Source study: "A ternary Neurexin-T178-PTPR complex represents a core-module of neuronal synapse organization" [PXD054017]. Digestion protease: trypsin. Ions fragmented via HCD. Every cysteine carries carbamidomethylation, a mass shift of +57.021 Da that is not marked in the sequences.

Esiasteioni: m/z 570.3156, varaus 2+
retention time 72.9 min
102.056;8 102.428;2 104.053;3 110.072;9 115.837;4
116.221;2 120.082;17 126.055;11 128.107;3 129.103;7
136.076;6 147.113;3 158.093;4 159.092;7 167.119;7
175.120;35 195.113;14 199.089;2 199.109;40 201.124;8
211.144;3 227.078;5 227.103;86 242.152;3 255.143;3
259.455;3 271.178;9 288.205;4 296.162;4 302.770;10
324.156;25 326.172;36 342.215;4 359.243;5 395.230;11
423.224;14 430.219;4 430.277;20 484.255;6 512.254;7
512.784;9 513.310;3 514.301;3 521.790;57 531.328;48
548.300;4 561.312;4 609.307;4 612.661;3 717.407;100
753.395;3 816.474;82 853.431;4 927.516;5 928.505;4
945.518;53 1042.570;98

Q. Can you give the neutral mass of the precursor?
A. The m/z less the proton mass (1.00728), all multiplied by 2, is 1138.617 Da.

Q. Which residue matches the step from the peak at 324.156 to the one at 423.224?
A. Subtraction gives 99.068, which matches the residue mass of valine (V) (99.068).

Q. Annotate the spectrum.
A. {"175.120": "y1", "288.205": "y2", "359.243": "y3", "430.277": "y4", "531.328": "y5", "717.407": "y6", "816.474": "y7", "945.518": "y8", "1042.570": "y9", "521.790": "y9^2+", "195.113": "b2", "324.156": "b3", "423.224": "b4", "609.307": "b5", "158.093": "y1-NH3", "271.178": "y2-NH3", "342.215": "y3-NH3", "514.301": "y5-NH3", "927.516": "y8-H2O", "512.784": "y9-H2O^2+", "167.119": "a2", "296.162": "a3", "395.230": "a4", "561.312": "precursor-H2O^2+", "199.109": "internal PE-CO", "227.103": "internal PE", "326.172": "internal PEV", "512.254": "internal PEVW", "102.056": "E immonium", "159.092": "W immonium"}

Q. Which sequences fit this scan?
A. PPEVWTAALR
Probability correct: 0.99